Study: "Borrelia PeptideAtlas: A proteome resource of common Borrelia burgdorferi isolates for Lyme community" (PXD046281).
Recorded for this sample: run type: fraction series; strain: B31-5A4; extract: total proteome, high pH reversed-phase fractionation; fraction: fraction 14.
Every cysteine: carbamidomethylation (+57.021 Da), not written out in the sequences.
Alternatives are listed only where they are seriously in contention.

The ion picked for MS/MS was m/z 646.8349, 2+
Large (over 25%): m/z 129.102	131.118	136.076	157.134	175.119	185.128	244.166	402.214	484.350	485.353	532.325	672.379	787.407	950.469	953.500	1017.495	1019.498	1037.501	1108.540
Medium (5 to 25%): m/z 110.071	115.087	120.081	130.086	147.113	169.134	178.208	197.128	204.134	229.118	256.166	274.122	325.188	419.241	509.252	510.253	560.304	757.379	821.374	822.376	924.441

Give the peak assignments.
787.407 (y8), 157.134 (a2), 185.128 (b2), 672.379 (y7), 950.469 (y9), 1037.501 (y10), 175.119 (y1), 136.076 (imm(Y)), 1108.540 (y11), 510.253 (y10-H2O++), 256.166 (b3), 325.188 (b4-H2O)

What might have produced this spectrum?
1) ALASYN(deam)GGIGNVR (99%)

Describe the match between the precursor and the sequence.
Computed m/z 646.8333, giving +2.5 ppm error.

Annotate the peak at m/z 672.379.
At m/z 672.379: y7, corresponding to the last 7 residues (GGIGNVR), charge 1+.

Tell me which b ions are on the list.
b2 and b3.

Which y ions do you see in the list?
y1, y7, y8, y9, y10 and y11.